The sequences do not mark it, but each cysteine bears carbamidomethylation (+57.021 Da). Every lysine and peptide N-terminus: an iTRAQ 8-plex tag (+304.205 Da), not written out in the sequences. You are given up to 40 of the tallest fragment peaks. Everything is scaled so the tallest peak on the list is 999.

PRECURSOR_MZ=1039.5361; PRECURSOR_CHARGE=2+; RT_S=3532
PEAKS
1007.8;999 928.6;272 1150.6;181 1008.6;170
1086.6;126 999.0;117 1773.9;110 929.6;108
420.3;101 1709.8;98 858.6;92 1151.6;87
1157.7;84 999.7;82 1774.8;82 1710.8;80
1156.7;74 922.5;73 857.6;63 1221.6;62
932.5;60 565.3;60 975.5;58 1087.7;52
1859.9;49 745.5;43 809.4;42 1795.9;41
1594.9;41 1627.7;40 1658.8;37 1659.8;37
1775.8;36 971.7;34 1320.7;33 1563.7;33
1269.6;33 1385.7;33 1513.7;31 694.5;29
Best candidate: DM(+15.99)NQILDAYENK
Confidence in the match: 0.99
Other candidates: none
PTMs: oxidation on M2 | Formula: C75[13C]14H144N22[15N]2O30S | Calculated monoisotopic mass: 2077.0611 Da | Bonds covered: 8 of 11 | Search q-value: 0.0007
Fragment ions: {"928.6": "y5", "1150.6": "b7", "929.6": "y5 13C", "420.3": "b1", "1151.6": "b7 13C", "1156.7": "y7", "922.5": "b5", "857.6": "y4", "1221.6": "b8", "565.3": "y2", "809.4": "b4", "1627.7": "b11", "1658.8": "y11", "1659.8": "y11 13C", "1269.6": "y8", "1513.7": "b10", "694.5": "y3"}

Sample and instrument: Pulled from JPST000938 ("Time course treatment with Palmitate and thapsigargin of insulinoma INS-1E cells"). The sample analysed here came from Rattus rattus. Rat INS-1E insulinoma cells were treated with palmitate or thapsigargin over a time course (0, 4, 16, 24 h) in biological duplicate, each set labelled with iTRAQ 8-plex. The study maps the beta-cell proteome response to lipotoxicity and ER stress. The proteins underwent trypsin digestion. Spectra were acquired by CID fragmentation; the instrument was LTQ Orbitrap Velos. Low-resolution MS/MS; allow 0.5 m/z on fragment masses.